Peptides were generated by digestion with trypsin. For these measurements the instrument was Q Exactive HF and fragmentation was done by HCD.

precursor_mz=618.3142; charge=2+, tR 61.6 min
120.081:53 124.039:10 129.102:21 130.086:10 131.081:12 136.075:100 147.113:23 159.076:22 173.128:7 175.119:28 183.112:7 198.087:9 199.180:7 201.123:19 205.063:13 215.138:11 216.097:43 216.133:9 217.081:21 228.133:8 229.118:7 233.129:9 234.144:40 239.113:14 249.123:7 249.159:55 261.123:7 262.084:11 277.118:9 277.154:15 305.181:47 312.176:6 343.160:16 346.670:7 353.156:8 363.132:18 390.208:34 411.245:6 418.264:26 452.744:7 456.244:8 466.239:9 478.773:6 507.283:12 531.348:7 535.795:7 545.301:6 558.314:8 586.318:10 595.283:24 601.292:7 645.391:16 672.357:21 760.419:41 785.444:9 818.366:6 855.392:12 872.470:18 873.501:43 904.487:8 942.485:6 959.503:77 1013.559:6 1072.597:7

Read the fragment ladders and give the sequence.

The precursor's neutral mass is 1234.614 Da, given m/z 618.3142 and charge 2+.

y ions read from the C-terminal end; the starting point is water plus a proton (19.018):
y1 147.113: +128.095 = K
y2 234.144: +87.031 = S
y3 305.181: +71.037 = A
y4 418.264: +113.083 = L/I
y5 531.348: +113.084 = L/I
y6 645.391: +114.043 = N
y7 760.419: +115.028 = D
y8 873.501: +113.082 = L/I
End of the y ladder to MH+: 362.12 = a gap of unknown composition

b ladder, read from the N-terminal end, beginning with a proton (1.007):
b2 159.076: +158.069 = perhaps A + S, or G + T (order unknown)
b3 216.097: +57.021 = G
b4 363.132: +147.035 = M(+15.99)
b ion 818.366: +455.234 = a gap of unknown composition

Combined: [158.069 Da]GM[Oxidation]LDNLLASK. These steps give only the mass of each gap. Any L could be I.

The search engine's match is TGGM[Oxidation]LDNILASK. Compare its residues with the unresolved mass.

- TG: calculated 158.069, observed 158.069
Its calculated mass is 1234.623 Da, and the precursor gives 1234.614.

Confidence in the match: 99%
Fragment assignments: 129.10 y1-H2O, 130.09 y1-NH3, 131.08 a2, 147.11 y1, 159.08 b2, 198.09 b3-H2O, 216.10 b3, 216.13 y2-H2O, 234.14 y2, 262.08 int. GGM[Oxidation], 305.18 y3, 343.16 int. LDN, 363.13 b4, 418.26 y4, 456.24 int. LDNI, 531.35 y5, 586.32 precursor-CH4SO++, 645.39 y6, 760.42 y7, 818.37 b8, 873.50 y8, 1013.56 y10-CH4SO